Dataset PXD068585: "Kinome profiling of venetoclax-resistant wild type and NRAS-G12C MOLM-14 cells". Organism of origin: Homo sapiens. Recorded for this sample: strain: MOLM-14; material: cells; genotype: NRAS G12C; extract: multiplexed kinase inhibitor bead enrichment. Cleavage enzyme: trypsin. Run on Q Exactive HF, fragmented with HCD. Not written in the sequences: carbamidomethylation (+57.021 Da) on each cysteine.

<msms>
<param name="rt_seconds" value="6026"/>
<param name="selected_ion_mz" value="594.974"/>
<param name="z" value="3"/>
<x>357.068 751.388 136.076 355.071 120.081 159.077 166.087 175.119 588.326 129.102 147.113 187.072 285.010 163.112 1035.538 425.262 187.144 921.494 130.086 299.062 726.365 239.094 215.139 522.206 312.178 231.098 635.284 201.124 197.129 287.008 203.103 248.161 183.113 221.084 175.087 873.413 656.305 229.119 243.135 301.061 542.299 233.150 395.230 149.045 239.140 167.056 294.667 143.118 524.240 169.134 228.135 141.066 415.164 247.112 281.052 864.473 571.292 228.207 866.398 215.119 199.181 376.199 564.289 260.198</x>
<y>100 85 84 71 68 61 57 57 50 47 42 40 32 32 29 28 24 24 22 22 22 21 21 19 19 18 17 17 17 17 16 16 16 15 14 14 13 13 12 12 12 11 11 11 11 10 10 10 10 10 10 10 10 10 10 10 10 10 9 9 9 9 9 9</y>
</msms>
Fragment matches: 175.119 y1, 312.178 y2, 425.262 y3, 588.326 y4, 294.667 y4²⁺, 751.388 y5, 376.199 y5²⁺, 864.473 y6, 921.494 y7, 1035.538 y8, 247.112 b2, 522.206 b4, 635.284 b5, 183.113 b2-CH4SO, 571.292 b5-CH4SO, 136.076 immonium Y
What it could be:
#1 VM[Oxidation]QM[Oxidation]LLNGLYYIHR (99%)
Mods: oxidation on M2 and oxidation on M4
Calculated monoisotopic mass: 1781.8957 Da
Explained intensity: 31%
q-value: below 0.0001
Precursor neutral mass: 1781.900 Da